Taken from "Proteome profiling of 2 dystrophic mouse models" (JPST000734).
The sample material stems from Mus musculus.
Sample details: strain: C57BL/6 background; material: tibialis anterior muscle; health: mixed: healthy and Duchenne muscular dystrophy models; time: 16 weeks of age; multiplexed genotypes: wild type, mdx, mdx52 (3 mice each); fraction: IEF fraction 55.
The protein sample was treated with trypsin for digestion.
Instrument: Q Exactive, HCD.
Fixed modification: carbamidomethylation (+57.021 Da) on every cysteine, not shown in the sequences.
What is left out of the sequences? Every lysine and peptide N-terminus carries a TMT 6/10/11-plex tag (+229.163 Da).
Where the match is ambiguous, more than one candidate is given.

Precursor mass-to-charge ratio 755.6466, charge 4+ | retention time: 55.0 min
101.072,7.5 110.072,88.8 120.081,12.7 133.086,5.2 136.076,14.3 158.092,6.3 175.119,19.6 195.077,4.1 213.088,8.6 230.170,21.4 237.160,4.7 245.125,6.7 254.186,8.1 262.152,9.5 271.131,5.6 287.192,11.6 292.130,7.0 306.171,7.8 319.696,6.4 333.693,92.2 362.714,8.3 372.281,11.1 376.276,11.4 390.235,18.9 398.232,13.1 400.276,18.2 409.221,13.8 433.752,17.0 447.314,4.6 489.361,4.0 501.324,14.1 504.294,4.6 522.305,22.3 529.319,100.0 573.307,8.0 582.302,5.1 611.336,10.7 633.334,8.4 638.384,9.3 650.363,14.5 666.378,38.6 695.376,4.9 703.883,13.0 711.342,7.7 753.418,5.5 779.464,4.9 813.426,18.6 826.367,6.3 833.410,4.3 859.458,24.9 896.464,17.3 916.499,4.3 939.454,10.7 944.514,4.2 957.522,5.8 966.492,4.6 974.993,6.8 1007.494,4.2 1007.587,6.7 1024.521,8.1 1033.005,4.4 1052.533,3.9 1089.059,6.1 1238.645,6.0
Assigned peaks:
175.119	y1+ +R
262.152	y2+ +S
409.221	y3+ +F
522.305	y4+ +L
650.363	y5+ +Q
813.426	y6+ +Y
287.192	b1+ +G
400.276	b2+ +L
529.319	b3+ +E
666.378	b4+ +H
333.693	b4++
779.464	b5+ +L
390.235	b5++
504.294	b7++ +LD
703.883	b10++ +ENR
753.418	b11++ +V
859.458	b13++ +PD
573.307	b13+++
158.092	y1-NH3+
245.125	y2-NH3+
633.334	y5-NH3+
896.464	y7-CH4SO+
1024.521	y8-CH4SO+
695.376	b10-NH3++
957.522	b15-H2O++
372.281	a2+
501.324	a3+
638.384	a4+
213.088	internal PD
292.130	internal YQ
101.072	imm(Q)
110.072	imm(H)
120.081	imm(F)
136.076	imm(Y)
230.170	whole tag
Possible identities:
* GLEHLLDENRVPDLTQM[Oxidation]YQLFSR (prob. 99%)
Mods: oxidation on M17; Elemental formula: C130[13C]4H212N35[15N]O41S; Calculated monoisotopic mass: 3018.5436 Da; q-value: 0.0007; From protein: Cullin-4A (Cul4a, Q3TCH7); Residues: 306-328; Organism: Mus musculus; Residues whose order the peaks leave open: L6-D7, E8-R10, P12-D13, L14-M17